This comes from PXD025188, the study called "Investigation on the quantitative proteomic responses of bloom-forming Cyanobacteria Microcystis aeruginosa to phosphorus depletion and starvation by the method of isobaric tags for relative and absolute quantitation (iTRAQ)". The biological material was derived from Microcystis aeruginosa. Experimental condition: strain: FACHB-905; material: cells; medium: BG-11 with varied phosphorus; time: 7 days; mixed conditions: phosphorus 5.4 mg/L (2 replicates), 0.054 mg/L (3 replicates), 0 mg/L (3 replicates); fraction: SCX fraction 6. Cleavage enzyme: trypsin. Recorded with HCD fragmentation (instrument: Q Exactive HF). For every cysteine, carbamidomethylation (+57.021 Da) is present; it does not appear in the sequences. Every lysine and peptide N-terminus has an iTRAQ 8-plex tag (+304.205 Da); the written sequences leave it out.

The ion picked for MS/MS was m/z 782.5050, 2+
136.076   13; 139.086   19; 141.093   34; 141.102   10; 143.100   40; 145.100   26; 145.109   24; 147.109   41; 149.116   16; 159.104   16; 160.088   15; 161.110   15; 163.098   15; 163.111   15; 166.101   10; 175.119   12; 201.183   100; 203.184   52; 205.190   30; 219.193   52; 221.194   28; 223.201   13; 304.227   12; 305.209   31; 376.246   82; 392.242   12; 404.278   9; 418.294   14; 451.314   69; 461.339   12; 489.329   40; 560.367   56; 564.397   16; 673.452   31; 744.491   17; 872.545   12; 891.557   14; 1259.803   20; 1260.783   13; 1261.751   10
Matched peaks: y1 +K at 451.314, y2 +L at 564.397, y5 +AQQ at 891.557, b1 +A at 376.246, b2 +L at 489.329, b3 +A at 560.367, b4 +I at 673.452, b5 +A at 744.491, b6 +Q at 872.545, a2 at 461.339, intact tag at 305.209
Likeliest peptide: ALAIAQQLK
Posterior probability: 99%
Mods: only the fixed ones | Elemental formula: C57[13C]14H126N18[15N]2O18 | Monoisotopic mass: 1562.9969 Da | Error: -1.0 ppm | Species: Microcystis aeruginosa | Measured neutral mass: 1562.995 Da